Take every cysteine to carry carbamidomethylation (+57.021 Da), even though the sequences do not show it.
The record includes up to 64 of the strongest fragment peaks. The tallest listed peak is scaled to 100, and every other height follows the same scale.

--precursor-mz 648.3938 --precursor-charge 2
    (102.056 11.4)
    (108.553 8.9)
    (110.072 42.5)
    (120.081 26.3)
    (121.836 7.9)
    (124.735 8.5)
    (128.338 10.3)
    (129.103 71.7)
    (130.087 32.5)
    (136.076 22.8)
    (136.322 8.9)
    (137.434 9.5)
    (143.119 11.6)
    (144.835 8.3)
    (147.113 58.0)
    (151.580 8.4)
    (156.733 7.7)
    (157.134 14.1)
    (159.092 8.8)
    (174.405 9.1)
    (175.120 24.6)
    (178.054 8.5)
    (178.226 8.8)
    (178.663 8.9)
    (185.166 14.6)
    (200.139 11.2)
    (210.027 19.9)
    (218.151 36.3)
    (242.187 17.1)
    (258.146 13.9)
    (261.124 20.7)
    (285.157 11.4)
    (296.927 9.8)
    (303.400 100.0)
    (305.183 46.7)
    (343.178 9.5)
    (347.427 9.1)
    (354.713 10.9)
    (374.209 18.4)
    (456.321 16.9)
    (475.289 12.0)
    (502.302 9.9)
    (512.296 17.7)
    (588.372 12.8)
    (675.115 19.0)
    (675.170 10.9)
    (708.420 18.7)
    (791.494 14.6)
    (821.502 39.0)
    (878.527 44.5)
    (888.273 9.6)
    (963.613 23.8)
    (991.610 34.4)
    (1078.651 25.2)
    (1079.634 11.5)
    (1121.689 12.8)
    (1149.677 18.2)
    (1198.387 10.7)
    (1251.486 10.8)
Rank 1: RLQNPVLGISAK, probability 99%
Modified residues: none
Elemental formula: C57H102N18O16
Mass error: +0.7 ppm
Observed mass: 1294.773 Da
Stretches of unproven order: R1-N4, P5-V6
Explained peaks: 129.103 [y(1)-H2O], 130.087 [y(1)-NH3], 147.113 [y(1)], 200.139 [y(2)-H2O], 218.151 [y(2)], 258.146 [int. GIS], 305.183 [y(3)], 354.713 [b(6)^2], 475.289 [y(5)], 512.296 [b(4)], 588.372 [y(6)], 708.420 [b(6)], 821.502 [b(7)], 878.527 [b(8)], 963.613 [a(9)], 991.610 [b(9)], 1078.651 [b(10)], 1121.689 [a(11)], 1149.677 [b(11)]

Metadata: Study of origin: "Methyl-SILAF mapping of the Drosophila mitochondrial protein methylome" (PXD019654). The sample analysed here came from Drosophila melanogaster. The proteins were cleaved with trypsin. The spectra were recorded with HCD fragmentation.